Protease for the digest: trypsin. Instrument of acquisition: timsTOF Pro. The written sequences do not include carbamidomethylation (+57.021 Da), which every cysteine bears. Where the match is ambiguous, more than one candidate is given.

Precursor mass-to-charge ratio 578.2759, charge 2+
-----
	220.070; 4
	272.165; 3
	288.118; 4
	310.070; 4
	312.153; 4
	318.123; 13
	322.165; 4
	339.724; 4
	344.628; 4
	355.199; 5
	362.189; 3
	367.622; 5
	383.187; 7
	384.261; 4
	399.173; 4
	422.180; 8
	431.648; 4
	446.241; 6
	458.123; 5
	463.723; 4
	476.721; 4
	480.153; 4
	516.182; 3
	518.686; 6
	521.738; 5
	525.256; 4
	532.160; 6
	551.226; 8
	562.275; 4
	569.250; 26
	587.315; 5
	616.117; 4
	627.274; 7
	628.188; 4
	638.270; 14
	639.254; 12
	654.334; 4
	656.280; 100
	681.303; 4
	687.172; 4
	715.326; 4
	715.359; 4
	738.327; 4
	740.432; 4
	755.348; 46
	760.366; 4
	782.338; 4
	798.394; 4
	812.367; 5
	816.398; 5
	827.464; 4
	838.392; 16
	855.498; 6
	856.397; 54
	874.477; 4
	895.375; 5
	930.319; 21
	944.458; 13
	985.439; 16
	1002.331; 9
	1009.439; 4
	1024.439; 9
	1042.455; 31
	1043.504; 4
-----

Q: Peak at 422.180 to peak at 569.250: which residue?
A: The peaks are 147.070 apart, matching phenylalanine (F) with residue mass 147.068.

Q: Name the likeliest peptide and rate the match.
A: LGETVSFSCR
Match confidence: 99%

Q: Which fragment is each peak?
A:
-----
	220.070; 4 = ?
	272.165; 3 = ?
	288.118; 4 = int. GET
	310.070; 4 = ?
	312.153; 4 = ?
	318.123; 13 = y2-NH3
	322.165; 4 = ?
	339.724; 4 = ?
	344.628; 4 = ?
	355.199; 5 = ?
	362.189; 3 = ?
	367.622; 5 = ?
	383.187; 7 = b4-H2O
	384.261; 4 = ?
	399.173; 4 = ?
	422.180; 8 = y3
	431.648; 4 = ?
	446.241; 6 = ?
	458.123; 5 = ?
	463.723; 4 = ?
	476.721; 4 = ?
	480.153; 4 = ?
	516.182; 3 = ?
	518.686; 6 = ?
	521.738; 5 = y9^2+
	525.256; 4 = ?
	532.160; 6 = ?
	551.226; 8 = ?
	562.275; 4 = ?
	569.250; 26 = y4
	587.315; 5 = ?
	616.117; 4 = ?
	627.274; 7 = ?
	628.188; 4 = ?
	638.270; 14 = y5-H2O
	639.254; 12 = y5-NH3
	654.334; 4 = ?
	656.280; 100 = y5
	681.303; 4 = ?
	687.172; 4 = ?
	715.326; 4 = ?
	715.359; 4 = ?
	738.327; 4 = y6-NH3
	740.432; 4 = ?
	755.348; 46 = y6
	760.366; 4 = ?
	782.338; 4 = ?
	798.394; 4 = ?
	812.367; 5 = ?
	816.398; 5 = ?
	827.464; 4 = ?
	838.392; 16 = y7-H2O
	855.498; 6 = ?
	856.397; 54 = y7
	874.477; 4 = ?
	895.375; 5 = ?
	930.319; 21 = ?
	944.458; 13 = ?
	985.439; 16 = y8
	1002.331; 9 = ?
	1009.439; 4 = ?
	1024.439; 9 = ?
	1042.455; 31 = y9
	1043.504; 4 = ?
-----